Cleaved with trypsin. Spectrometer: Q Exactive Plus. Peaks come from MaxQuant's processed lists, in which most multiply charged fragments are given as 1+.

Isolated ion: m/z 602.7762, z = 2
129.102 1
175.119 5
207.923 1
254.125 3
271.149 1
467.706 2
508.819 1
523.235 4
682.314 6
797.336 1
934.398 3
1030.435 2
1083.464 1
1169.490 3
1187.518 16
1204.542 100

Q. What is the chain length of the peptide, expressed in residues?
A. The peptide has 9 residues.

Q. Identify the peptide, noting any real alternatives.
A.
1. NRHDYNTER	very strong

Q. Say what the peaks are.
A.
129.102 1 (?)
175.119 5 (y1)
207.923 1 (?)
254.125 3 (b2-17)
271.149 1 (b2)
467.706 2 (y7^2)
508.819 1 (?)
523.235 4 (b4)
682.314 6 (y5)
797.336 1 (y6)
934.398 3 (y7)
1030.435 2 (b8)
1083.464 1 (?)
1169.490 3 (?)
1187.518 16 (?)
1204.542 100 (precursor)